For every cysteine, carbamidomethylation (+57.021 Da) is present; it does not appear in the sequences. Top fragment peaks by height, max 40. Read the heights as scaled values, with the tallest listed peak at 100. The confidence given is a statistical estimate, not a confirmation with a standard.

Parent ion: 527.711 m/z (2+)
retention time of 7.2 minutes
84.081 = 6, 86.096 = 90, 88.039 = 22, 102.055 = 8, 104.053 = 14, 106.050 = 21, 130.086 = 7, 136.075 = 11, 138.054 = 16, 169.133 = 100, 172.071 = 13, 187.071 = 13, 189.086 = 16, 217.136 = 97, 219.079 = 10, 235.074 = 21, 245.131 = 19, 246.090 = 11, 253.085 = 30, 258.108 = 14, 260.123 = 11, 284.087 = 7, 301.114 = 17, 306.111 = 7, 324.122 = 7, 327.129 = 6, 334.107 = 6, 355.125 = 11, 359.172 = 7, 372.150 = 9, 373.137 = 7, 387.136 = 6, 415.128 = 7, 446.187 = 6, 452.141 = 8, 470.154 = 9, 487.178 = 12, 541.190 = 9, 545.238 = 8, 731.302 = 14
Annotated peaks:
y1 +S	106.050
y2 +M(+15.99)	253.085
y3 +A	324.122
b2 +IM	245.131
b3 +N	359.172
b5 +GE	545.238
b7 +AD	731.302
y1-H2O	88.039
y2-CH4SO	189.086
y2-H2O	235.074
y3-CH4SO	260.123
y3-H2O	306.111
y5-CH4SO	446.187
a2	217.136
internal-NG	172.071
internal-GE	187.071
internal-AM(+15.99)	219.079
internal-MN	246.090
internal-GEA	258.108
internal-NGE	301.114
internal-DAM(+15.99)	334.107
internal-NGEA	372.150
internal-GEAD	373.137
L/I immonium	86.096
E immonium	102.055
M immonium	104.053
First choice: IMNGEADAM(+15.99)S
Estimated confidence: high
Theoretical neutral mass: 1053.4107 Da
Explained intensity: 70%
Backbone bonds with an ion: 6 of 9
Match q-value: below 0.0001
Protein: Serotransferrin (TF, P02787)
Location: 400-409
Specificity: one end was not made by the enzyme

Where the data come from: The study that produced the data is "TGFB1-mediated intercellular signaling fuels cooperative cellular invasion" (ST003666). The analysed material came from Homo sapiens. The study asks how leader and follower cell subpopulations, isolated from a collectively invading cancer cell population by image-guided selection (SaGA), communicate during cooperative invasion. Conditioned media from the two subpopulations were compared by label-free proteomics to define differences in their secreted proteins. Recorded for this sample: material: conditioned medium; strain: leader subpopulation. Proteins were cut into peptides with trypsin. Peptides were fragmented with HCD and the spectra were recorded on Thermo Orbitrap Fusion Lumos Tribrid.